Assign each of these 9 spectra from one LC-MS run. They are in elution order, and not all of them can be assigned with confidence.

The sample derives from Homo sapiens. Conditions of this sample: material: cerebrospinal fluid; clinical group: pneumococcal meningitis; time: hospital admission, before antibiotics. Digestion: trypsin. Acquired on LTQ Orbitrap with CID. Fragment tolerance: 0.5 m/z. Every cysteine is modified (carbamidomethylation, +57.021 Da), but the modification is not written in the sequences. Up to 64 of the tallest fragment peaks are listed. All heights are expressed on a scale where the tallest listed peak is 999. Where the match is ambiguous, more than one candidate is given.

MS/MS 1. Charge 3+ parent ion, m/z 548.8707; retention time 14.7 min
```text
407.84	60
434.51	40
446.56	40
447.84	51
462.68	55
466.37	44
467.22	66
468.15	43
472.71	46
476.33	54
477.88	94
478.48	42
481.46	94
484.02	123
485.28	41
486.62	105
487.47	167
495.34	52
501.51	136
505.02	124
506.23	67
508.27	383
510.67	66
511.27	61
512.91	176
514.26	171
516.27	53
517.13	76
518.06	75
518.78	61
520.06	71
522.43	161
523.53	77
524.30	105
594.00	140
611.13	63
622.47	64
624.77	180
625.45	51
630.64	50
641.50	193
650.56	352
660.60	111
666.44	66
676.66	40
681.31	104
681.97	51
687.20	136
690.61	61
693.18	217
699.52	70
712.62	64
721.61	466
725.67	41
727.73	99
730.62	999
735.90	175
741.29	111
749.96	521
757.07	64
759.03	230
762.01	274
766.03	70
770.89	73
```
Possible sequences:
1) NACCTASTSQELHK + a calcium ion in place of two protons (+37.947 Da) (site open) (90%)
Precursor neutral mass: 1643.590 Da
Peaks accounted for: 730.62: y12²⁺, 749.96: b13²⁺, 650.56: y11²⁺, 624.77: b11²⁺, 487.47: y12³⁺, 681.31: b12²⁺

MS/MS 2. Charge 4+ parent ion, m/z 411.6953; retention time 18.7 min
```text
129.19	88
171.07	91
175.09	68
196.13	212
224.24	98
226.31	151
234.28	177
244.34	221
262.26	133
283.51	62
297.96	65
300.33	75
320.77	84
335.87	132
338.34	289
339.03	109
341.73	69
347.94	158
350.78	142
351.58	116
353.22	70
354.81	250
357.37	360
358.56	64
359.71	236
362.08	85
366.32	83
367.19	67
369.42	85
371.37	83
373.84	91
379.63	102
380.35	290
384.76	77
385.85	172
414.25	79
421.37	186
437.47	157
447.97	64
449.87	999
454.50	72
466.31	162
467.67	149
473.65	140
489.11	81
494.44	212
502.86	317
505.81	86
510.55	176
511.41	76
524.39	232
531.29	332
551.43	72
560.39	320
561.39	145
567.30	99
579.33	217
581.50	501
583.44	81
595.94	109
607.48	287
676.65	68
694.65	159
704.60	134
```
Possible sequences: unknown
Precursor neutral mass: 1642.752 Da

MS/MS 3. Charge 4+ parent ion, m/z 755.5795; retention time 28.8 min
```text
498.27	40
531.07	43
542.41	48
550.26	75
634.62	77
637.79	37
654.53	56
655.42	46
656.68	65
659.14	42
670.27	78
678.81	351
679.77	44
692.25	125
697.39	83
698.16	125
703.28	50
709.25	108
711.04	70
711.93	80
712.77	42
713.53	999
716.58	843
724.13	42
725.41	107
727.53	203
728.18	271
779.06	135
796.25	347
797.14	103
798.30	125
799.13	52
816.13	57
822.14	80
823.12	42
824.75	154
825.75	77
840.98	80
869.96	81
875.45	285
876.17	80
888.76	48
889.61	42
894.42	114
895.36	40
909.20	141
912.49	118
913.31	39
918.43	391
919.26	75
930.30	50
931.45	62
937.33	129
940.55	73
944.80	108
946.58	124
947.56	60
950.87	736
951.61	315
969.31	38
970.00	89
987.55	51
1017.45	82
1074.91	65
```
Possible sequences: unknown
Precursor neutral mass: 3018.289 Da

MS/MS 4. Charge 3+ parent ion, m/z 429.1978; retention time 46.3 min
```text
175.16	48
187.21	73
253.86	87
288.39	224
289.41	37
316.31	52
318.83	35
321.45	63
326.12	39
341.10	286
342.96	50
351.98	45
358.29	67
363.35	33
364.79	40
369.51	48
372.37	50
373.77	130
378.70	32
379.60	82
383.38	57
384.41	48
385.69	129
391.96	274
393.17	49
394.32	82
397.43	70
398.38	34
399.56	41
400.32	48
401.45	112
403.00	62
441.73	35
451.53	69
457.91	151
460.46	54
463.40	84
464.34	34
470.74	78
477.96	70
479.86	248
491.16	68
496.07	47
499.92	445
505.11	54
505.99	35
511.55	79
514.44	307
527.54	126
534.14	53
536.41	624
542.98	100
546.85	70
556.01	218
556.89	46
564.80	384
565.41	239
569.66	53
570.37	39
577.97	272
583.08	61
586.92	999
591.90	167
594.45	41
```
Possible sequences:
1) ITLPDFTGDLR plus a calcium ion in place of two protons (+37.947 Da), site not determined (90%)
Precursor neutral mass: 1284.572 Da
Peaks accounted for: 586.92: y10²⁺, 536.41: y9²⁺, 499.92: b9²⁺, 479.86: y8²⁺, 288.39: y2, 175.16: y1

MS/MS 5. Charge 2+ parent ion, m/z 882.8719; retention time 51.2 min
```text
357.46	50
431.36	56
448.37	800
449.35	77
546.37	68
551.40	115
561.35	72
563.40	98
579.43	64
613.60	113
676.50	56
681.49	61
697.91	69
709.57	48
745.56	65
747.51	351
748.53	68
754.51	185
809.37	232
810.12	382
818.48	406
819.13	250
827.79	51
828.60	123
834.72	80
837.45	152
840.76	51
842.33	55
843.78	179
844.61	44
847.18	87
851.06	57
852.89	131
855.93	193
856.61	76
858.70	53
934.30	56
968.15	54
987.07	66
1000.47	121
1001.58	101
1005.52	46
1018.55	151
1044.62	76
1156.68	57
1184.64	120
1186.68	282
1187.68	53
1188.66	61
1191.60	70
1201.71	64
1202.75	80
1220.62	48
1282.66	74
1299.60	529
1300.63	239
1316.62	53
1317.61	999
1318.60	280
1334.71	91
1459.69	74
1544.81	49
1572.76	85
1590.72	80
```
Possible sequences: unknown
Precursor neutral mass: 1763.729 Da

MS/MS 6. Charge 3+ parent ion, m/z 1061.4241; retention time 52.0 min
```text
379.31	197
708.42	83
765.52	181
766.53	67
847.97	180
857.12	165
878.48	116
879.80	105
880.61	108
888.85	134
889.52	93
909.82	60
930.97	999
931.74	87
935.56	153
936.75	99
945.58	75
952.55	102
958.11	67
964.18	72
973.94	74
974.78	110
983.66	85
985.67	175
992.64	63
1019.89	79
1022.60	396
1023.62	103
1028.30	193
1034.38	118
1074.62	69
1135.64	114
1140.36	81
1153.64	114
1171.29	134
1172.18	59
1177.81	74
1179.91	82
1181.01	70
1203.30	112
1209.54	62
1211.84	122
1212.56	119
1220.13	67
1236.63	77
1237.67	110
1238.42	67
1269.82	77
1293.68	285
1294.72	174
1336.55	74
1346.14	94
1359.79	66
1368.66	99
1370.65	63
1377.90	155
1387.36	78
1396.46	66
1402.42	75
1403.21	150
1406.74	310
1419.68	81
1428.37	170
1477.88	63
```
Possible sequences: no confident match
Precursor neutral mass: 3181.250 Da

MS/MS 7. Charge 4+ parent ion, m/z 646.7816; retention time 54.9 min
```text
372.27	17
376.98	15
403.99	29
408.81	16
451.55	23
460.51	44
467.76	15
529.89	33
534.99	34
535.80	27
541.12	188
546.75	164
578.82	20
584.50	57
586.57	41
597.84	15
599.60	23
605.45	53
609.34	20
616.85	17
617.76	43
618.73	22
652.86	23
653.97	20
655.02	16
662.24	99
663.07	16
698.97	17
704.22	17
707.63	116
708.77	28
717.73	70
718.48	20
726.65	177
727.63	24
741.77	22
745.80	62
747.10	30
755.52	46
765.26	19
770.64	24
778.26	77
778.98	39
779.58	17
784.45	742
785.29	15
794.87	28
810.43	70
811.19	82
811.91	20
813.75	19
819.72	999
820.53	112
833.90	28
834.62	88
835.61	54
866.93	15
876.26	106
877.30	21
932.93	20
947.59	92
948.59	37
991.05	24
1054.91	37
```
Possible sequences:
1) SM(ox)GGKEDLIWELLNQAQEHFGK and a calcium ion in place of two protons (+37.947 Da), position not fixed by the fragments (90%)
Precursor neutral mass: 2583.097 Da
Peaks accounted for: 819.72: y13²⁺, 784.45: y20³⁺, 726.65: y12²⁺, 707.63: b12²⁺, 876.26: y14²⁺ or b15-H2O²⁺, 947.59: b9, 834.62: b8, 835.61: b8 iso1, 460.51: b5-NH3, 617.76: y5, 948.59: b9 iso1, 1054.91: y17²⁺, 599.60: y5-H2O, 618.73: y5 iso1, 932.93: y15²⁺

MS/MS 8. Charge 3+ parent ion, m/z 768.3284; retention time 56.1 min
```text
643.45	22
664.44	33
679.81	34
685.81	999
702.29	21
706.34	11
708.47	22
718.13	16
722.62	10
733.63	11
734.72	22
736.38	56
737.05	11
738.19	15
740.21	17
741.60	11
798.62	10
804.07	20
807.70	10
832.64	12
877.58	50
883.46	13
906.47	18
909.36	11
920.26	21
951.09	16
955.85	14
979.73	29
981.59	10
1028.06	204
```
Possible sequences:
1) TFPGFFSPM(ox)LGEFVSETESR with a sodium ion in place of a proton (+21.982 Da); the site is not settled (40%)
Precursor neutral mass: 2301.963 Da
Peaks accounted for: 1028.06: y18²⁺, 877.58: y15²⁺, 664.44: b12²⁺, 979.73: y17²⁺, 643.45: y5, 804.07: y14²⁺

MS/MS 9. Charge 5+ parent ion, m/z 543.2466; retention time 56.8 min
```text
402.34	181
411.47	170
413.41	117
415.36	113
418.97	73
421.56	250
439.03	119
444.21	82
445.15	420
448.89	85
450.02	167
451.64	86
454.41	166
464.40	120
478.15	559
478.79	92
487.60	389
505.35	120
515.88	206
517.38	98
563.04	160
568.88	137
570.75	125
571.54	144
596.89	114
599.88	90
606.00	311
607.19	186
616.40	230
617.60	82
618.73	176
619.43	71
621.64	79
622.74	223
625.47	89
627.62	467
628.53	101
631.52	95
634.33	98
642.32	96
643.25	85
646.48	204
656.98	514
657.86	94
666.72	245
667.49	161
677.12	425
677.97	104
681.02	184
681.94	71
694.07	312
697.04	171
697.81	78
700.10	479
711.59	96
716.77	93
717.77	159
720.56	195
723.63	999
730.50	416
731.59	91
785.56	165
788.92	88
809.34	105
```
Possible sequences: unassigned
Precursor neutral mass: 2711.197 Da